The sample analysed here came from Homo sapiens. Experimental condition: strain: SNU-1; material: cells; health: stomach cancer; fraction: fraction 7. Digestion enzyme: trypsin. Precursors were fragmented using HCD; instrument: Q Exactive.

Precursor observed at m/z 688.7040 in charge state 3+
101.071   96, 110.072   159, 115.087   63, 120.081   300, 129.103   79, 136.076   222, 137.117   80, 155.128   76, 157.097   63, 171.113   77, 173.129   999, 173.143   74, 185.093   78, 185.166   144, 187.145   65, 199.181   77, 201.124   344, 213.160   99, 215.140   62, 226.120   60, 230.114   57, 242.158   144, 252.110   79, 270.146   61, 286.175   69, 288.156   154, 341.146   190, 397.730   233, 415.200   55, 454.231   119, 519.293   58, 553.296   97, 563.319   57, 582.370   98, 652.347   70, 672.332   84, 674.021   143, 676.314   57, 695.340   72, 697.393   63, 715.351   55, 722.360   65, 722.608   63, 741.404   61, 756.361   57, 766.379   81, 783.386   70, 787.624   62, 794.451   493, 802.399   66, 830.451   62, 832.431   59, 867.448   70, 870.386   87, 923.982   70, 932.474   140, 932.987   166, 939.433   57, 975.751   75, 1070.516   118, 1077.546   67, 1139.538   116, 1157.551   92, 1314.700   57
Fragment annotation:
  101.071 imm. Q
  110.072 imm. H
  120.081 imm. F
  129.103 internal VG-CO
  137.117 y1-H2O
  155.128 y1
  157.097 internal VG
  171.113 internal LG
  173.129 a2
  185.166 internal LV-CO
  201.124 b2
  213.160 internal LV
  242.158 y2
  252.110 internal GGH
  270.146 b3-H2O
  288.156 b3
  341.146 internal PDQ
  397.730 y7++
  454.231 internal LPDQ
  553.296 internal PDQLV
  582.370 y5
  652.347 b7
  697.393 y6
  794.451 y7
  832.431 y16++
  923.982 y18-NH3++
  932.474 y18++
  1070.516 b11
  1139.538 b12-H2O
  1157.551 b12
Rank 1: SLSLGGHVGFDSLPDQLVSK[Label:13C(6)15N(2)]
P(correct): 0.99
Alternatives: n/a
Calculated mass: 2063.0779 Da | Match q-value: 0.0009 | From protein: Septin-8 (SEPTIN8, Q92599) | Order not shown by the fragments: S1-L2, G5-H7, V8-D11, Q16-V18